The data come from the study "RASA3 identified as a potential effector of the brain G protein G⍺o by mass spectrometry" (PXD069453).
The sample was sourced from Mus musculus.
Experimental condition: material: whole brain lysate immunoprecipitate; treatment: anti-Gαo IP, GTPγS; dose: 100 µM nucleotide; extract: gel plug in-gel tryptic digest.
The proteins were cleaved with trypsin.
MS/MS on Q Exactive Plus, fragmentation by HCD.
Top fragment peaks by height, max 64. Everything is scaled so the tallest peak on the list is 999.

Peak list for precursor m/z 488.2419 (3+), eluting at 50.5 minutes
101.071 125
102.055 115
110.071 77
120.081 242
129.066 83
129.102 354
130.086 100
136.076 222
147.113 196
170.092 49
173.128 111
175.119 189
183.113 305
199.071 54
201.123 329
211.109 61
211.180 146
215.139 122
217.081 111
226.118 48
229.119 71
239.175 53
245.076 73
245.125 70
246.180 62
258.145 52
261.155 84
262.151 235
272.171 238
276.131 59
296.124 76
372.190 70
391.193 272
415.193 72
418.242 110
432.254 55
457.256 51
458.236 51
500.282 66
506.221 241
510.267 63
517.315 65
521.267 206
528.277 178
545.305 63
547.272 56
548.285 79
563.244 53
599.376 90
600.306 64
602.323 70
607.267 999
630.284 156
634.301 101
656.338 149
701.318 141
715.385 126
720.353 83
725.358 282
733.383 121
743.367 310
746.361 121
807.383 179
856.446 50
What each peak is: 175.12 [y1 +R] | 262.15 [y2 +S] | 391.19 [y3 +E] | 506.22 [y4 +D] | 607.27 [y5 +T] | 720.35 [y6 +I] | 807.38 [y7 +S] | 415.19 [b3 +ERE] | 528.28 [b4 +I] | 656.34 [b5 +Q] | 743.37 [b6 +S] | 372.19 [b6^2] | 856.45 [b7 +I] | 245.13 [y2-NH3] | 510.27 [b4-H2O] | 725.36 [b6-H2O] | 102.06 [a1] | 500.28 [a4] | 101.07 [immonium Q]
Suggested sequence: EREIQSITDESR (near certain, 99%)
PTMs: none
Chemical formula: C58H99N19O25
Intensity explained: 42%
Cleavages seen: 9 of 11
Taxon: Mus musculus
Observed mass: 1461.704 Da
Order not fixed by the main ion series: E1-E3